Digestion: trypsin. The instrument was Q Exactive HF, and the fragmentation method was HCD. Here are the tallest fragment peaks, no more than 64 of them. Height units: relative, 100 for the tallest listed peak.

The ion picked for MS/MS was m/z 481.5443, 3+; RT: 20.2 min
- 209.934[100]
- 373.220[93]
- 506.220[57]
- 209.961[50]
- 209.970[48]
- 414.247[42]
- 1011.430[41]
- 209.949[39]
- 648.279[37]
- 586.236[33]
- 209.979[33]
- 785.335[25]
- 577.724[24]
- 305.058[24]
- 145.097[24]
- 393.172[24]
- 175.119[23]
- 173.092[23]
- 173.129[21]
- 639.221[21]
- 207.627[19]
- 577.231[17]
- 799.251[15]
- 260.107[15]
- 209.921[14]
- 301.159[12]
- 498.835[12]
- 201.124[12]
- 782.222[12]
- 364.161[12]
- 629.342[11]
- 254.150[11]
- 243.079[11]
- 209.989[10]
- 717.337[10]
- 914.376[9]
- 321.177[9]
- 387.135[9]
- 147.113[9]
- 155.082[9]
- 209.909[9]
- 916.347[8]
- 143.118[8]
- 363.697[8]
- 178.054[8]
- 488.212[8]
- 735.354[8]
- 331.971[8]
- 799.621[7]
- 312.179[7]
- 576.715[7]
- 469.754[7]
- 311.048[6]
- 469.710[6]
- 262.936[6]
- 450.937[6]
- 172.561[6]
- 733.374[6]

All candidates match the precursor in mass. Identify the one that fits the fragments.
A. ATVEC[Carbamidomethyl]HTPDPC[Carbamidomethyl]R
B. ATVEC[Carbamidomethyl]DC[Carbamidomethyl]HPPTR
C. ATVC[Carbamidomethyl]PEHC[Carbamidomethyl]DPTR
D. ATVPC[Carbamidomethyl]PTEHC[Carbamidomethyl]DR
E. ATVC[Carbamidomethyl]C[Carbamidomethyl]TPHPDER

ATVC[Carbamidomethyl]PEHC[Carbamidomethyl]DPTR (C). Per candidate, the matched b and y ions number 5 for A, 4 for B, 10 for C, 5 for D and 5 for E.

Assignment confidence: confident
Peaks accounted for:
145.10	a2
155.08	b2-H2O
173.09	b2
175.12	y1
254.15	b3-H2O
364.16	internal-PEH
373.22	y3
387.14	internal-C[Carbamidomethyl]PE
393.17	y6++
506.22	y8++
577.23	y9-H2O++
577.72	y9-NH3++
586.24	y9++
639.22	internal-PEHC[Carbamidomethyl]D
648.28	y5
785.34	y6
914.38	y7
1011.43	y8